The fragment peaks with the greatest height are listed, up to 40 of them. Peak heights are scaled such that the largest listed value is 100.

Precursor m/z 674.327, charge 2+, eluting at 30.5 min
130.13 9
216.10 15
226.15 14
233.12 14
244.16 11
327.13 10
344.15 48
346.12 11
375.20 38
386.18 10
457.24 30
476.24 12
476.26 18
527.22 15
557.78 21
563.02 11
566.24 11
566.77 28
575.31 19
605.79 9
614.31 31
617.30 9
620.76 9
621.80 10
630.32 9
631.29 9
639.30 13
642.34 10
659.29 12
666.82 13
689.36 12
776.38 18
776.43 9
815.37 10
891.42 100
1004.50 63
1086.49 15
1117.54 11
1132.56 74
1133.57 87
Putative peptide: SQQLDSNVTMPK [secure]
Modifications: none
Formula: C55H94N16O21S
Calculated mass: 1346.6500 Da
Explained intensity: 73%
Backbone bonds with an ion: 9 of 11
Species: Homo sapiens
Residues the ladder does not order: S1-Q2, P11-K12
Annotated peaks:
  891.42 y8
  1133.57 y10 13C
  1132.56 y10
  1004.50 y9
  344.15 b3
  375.20 y3
  457.24 b4
  566.77 y10++
  557.78 y10-H2O++
  575.31 y5
  476.26 y4
  776.38 y7
  216.10 b2
  1086.49 b10-H2O
  226.15 y2-H2O
  689.36 y6
  659.29 b6
  244.16 y2
  621.80 y11-H2O++
  327.13 b3-NH3

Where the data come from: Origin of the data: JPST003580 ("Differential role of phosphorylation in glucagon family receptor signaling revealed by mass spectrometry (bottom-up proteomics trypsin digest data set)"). Derived from Homo sapiens. Conditions of this sample: strain: FreeStyle 293-F; material: cells; treatment: GIP (1-42); dose: 1 µM; time: 10 min. For digestion, trypsin was used.